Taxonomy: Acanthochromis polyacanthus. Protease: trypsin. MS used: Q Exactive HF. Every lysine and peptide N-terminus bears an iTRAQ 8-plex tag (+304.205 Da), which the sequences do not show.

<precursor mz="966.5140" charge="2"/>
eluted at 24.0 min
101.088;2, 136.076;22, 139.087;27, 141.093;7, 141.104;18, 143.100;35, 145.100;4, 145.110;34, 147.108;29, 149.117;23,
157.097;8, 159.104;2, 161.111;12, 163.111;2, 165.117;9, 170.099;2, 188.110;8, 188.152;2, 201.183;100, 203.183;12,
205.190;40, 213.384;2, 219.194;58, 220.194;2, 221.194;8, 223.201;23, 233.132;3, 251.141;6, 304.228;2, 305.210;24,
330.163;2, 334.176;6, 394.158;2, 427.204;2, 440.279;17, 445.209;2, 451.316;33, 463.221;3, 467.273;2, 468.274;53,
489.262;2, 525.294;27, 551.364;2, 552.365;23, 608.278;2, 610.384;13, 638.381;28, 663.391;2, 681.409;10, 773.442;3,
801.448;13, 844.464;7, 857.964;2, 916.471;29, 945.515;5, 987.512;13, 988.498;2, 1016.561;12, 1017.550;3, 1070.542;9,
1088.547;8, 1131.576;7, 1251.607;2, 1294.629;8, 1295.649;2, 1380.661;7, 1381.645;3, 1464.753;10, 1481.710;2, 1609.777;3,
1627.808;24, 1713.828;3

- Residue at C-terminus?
  Lysine, symbol K.

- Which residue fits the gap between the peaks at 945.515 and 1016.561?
  The two peaks differ by 71.046; this matches alanine (A), residue mass 71.037.

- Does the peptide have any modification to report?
  No, there is none to report.

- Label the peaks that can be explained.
  451.316 y(1) +K, 552.365 y(2) +T, 681.409 y(3) +E, 844.464 y(4) +Y, 945.515 y(5) +T, 1016.561 y(6) +A, 1131.576 y(7) +D, 1294.629 y(8) +Y, 1464.753 y(10) +GL, 468.274 b(1) +Y, 525.294 b(2) +G, 638.381 b(3) +L, 801.448 b(4) +Y, 916.471 b(5) +D, 987.512 b(6) +A, 1088.547 b(7) +T, 1251.607 b(8) +Y, 1380.661 b(9) +E, 1481.710 b(10) +T, 663.391 y(3)-H2O, 1070.542 b(7)-H2O, 440.279 a(1), 610.384 a(3), 334.176 internal GLY, 394.158 internal TYE, 463.221 internal LYDA, 136.076 imm(Y), 305.210 intact tag

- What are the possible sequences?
  YGLYDATYETK
Match confidence: secure, 99%

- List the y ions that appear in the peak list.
  y1, y2, y3, y4, y5, y6, y7, y8 and y10.

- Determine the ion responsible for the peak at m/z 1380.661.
  Peak at m/z 1380.661, assigned b(9): the first 9 residues (YGLYDATYE), charge 1+.